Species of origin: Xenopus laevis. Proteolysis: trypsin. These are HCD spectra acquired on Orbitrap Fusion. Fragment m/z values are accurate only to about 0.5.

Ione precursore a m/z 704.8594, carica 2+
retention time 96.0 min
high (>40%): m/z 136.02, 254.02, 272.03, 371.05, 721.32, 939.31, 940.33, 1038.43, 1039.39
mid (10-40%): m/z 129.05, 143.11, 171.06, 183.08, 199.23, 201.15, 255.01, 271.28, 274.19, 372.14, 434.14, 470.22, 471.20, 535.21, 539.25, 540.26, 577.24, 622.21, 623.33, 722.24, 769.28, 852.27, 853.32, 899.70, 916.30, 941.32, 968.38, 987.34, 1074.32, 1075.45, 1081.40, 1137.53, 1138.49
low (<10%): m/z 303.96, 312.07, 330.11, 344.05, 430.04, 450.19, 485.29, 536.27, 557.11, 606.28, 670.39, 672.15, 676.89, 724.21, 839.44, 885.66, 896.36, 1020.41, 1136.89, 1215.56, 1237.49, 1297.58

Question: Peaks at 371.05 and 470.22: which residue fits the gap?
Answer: gap=99.17; residue=valine (V); residue mass=99.07

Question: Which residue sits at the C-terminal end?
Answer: R, that is, arginine.

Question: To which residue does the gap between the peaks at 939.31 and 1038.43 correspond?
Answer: The gap comes to 99.12. The residue that fits is valine (V), residue mass 99.07.

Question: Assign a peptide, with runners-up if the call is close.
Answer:
  [Acetyl]-ASAVVSMVSTTASR (confidence 99%)

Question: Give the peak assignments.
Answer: b2-H2O 183.08; b2 201.15; b3-H2O 254.02; b3 272.03; b4 371.05; b4+i 372.14; y4 434.14; b5 470.22; y5 535.21; y5+i 536.27; b6-H2O 539.25; b6-H2O+i 540.26; b6 557.11; y6 622.21; y6+i 623.33; b7-H2O 670.39; y7 721.32; y7+i 722.24; b8-H2O 769.28; y8 852.27; y8+i 853.32; y9 939.31; y9+i 940.33; y10-H2O 1020.41; y10 1038.43; y10+i 1039.39; y11 1137.53; y11+i 1138.49

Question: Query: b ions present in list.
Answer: b2, b3, b4, b5 and b6.

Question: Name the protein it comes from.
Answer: G kinase-anchoring protein 1-B (gkap1-b, Q8AVX1), residues 2 to 15; number of other genes with the same peptide: 2.

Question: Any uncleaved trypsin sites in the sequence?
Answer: No missed cleavages.

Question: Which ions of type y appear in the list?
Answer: y4, y5, y6, y7, y8, y9, y10 and y11.